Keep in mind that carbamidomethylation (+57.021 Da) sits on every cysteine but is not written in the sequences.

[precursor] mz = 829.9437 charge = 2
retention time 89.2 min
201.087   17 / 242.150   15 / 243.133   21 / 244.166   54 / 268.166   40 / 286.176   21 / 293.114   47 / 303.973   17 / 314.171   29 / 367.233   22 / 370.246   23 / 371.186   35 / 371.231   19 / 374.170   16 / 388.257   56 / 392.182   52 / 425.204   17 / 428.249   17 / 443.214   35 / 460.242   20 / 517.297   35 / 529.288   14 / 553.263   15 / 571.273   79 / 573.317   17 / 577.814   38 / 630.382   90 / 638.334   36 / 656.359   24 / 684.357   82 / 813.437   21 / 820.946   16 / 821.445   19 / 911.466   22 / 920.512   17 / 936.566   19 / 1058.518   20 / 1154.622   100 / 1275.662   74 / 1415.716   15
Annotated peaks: 244.17 y2 | 293.11 b2 | 374.17 b3-H2O | 392.18 b3 | 529.29 y9^2 | 577.81 y10^2 | 820.95 parent-H2O^2 | 821.45 parent-H2O^2 13C | 920.51 y8 | 1154.62 y10 | 1415.72 b12
Putative peptide: EYVLPHFSISIEPK
Match confidence: 0.98
Lower-ranked matches: none found
Formula: C79H119N17O22 | Precursor mass error: +0.8 ppm | Backbone bonds with an ion: 6 of 13 | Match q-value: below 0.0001 | Protein: Complement component 5 (C5, A0A0F6QMJ3) | Position in protein: 221-234 | Protein's organism: Bos taurus | Observed mass: 1657.873 Da | Order not fixed by the main ion series: E1-Y2, F7-E12, P13-K14

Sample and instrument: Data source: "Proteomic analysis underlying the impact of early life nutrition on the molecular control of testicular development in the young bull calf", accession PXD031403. Sample origin: Bos taurus. Digestion protease: trypsin. Instrument: Q Exactive; fragmentation: HCD.